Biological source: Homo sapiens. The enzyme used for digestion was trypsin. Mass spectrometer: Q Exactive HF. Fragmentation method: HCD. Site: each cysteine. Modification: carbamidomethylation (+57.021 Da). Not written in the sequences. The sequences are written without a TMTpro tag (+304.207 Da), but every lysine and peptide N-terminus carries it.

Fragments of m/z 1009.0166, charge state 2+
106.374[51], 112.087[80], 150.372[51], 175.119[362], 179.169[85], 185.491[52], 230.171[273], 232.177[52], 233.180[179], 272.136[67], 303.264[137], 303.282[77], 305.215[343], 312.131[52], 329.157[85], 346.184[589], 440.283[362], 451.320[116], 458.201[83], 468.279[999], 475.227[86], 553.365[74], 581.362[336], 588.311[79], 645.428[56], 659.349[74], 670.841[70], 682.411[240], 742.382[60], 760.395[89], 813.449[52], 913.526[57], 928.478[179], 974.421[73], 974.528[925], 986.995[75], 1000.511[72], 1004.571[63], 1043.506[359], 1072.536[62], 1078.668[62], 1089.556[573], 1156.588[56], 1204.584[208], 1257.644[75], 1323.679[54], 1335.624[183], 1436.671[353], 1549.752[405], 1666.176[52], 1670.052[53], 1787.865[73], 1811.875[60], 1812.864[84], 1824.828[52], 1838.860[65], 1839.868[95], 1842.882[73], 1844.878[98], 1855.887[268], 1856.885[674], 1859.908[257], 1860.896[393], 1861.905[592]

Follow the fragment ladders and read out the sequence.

Neutral precursor mass: 2016.019 Da, from m/z 1009.0166 at charge 2+.

Here is the y series, read from the C-terminus and starting from water plus a proton (19.018):
y1 175.119: +156.101 = R
y3 346.184: +171.065 = possibly G + N (order not shown)
y4 475.227: +129.043 = E
y5 588.311: +113.084 = L/I
y6 659.349: +71.038 = A
y7 760.395: +101.046 = T
y9 974.528: +214.133 = possibly L/I + T (order not shown)
y10 1089.556: +115.028 = D
y11 1204.584: +115.028 = D
y12 1335.624: +131.040 = M
y13 1436.671: +101.047 = T
y14 1549.752: +113.081 = L/I
Going from the last y ion to the whole peptide (MH+): 467.27 = Y with the terminal +304.21

b ladder (N-terminus first), start = proton (1.007):
b1 468.279: +467.272 = Y with the terminal +304.21
b2 581.362: +113.083 = L/I
b3 682.411: +101.049 = T
b4 813.449: +131.038 = M
b5 928.478: +115.029 = D
b6 1043.506: +115.028 = D
b7 1156.588: +113.082 = L/I
b8 1257.644: +101.056 = T

From these steps alone: YLTMDDLTTALE[171.065]R. Any L could be I.

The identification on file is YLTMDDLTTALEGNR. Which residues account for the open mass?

GN weighs 171.064, for the gap of 171.065.
Its calculated mass is 2016.016 Da, and the precursor gives 2016.019.

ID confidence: firm
Fragment annotation: 175.119: y1 | 346.184: y3 | 475.227: y4 | 588.311: y5 | 659.349: y6 | 760.395: y7 | 974.528: y9 | 1089.556: y10 | 1204.584: y11 | 1335.624: y12 | 1436.671: y13 | 1549.752: y14 | 468.279: b1 | 581.362: b2 | 682.411: b3 | 813.449: b4 | 928.478: b5 | 1043.506: b6 | 1156.588: b7 | 1257.644: b8 | 272.136: y2-NH3 | 329.157: y3-NH3 | 458.201: y4-NH3 | 742.382: y7-H2O | 1072.536: y10-NH3 | 440.283: a1 | 553.365: a2 | 1000.511: parent-NH3 2+ | 112.087: immonium R-NH3 | 305.215: tag ion